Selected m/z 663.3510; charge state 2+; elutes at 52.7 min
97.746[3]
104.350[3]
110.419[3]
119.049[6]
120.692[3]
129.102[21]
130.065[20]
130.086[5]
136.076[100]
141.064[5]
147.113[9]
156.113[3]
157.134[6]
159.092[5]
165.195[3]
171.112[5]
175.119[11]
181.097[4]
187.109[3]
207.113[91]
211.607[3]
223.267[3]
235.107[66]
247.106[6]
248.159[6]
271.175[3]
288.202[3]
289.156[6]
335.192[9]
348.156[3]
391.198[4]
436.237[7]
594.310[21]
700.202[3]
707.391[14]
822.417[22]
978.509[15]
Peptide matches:
* YAIGVDIGTTSTK: 99%
Molecular formula: C58H96N14O21
Precursor mass error: +0.0 ppm
Explained intensity: 78%
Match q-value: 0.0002
Species: Priestia megaterium
Order not fixed by the main ion series: Y1-A2, G4-V5, G8-T9
Peak assignments:
  129.10 y1-H2O
  130.09 y1-NH3
  136.08 immonium Y
  147.11 y1
  171.11 int(IG)
  207.11 a2
  235.11 b2
  248.16 y2
  335.19 y3
  436.24 y4
  594.31 y6
  707.39 y7
  822.42 y8
  978.51 y10

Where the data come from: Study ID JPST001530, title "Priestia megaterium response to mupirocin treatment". Organism(s): Priestia megaterium NBRC 15308 = ATCC 14581. The sample: strain: NBRC 15308 (ATCC 14581). The proteins were cleaved with trypsin. Data acquired on Q Exactive.